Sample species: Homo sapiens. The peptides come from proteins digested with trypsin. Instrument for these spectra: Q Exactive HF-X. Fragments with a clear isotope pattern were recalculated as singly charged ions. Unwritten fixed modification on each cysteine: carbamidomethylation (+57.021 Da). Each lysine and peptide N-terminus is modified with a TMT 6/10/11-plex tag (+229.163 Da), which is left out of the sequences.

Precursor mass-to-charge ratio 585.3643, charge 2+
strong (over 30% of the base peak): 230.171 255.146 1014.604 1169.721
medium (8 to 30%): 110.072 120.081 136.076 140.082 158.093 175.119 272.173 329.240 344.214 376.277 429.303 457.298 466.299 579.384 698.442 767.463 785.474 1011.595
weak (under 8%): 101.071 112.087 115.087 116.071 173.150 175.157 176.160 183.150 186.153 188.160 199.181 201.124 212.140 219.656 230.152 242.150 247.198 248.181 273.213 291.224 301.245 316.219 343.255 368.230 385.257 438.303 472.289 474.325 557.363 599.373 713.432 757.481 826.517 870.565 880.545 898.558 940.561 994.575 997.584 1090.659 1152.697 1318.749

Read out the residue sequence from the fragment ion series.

Precursor record: m/z 585.3643 | charge 2+ | neutral mass 1168.714 Da.

y ladder, read from the C-terminal end, beginning with water plus a proton (19.018):
y1 175.119: +156.101 = R
y2 272.173: +97.054 = P
y3 385.257: +113.084 = L/I
y4 472.289: +87.032 = S
y6 713.432: +241.143 = a gap that could be L/I + Q
y7 826.517: +113.085 = L/I
Gap between the last y ion and the whole peptide (MH+): 343.20 = N with the terminal +229.16

b series, N-terminal residue first, counted from a proton (1.007):
b1 344.214: +343.207 = N with the terminal +229.16
b2 457.298: +113.084 = L/I
b4 698.442: +241.144 = a gap that could be L/I + Q
b5 785.474: +87.032 = S
b6 898.558: +113.084 = L/I
Going from the last b ion to the whole peptide (MH+ minus water): 253.15 = a gap that could be P + R

Reading, N- to C-terminus: NL(241.144 Da)SLPR (unresolved stretches are given as masses). L = Leu or Ile.

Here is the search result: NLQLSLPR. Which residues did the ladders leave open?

QL accounts for the 241.144 gap (calc. 241.143).
Whole peptide: calculated 1168.713 Da, measured 1168.714.

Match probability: 99%
Assignments: y1+ (175.119), y2+ (272.173), y3+ (385.257), y4+ (472.289), y6+ (713.432), y7+ (826.517), b1+ (344.214), b2+ (457.298), b4+ (698.442), b5+ (785.474), b6+ (898.558), y1-NH3+ (158.093), y2-NH3+ (255.146), y3-NH3+ (368.230), b5-H2O+ (767.463), b6-H2O+ (880.545), a1+ (316.219), a2+ (429.303), a3+ (557.363), a5+ (757.481), a6+ (870.565), parent+ (1169.721), Imm-Q (101.071), Imm-R-NH3 (112.087), tag ion (230.171)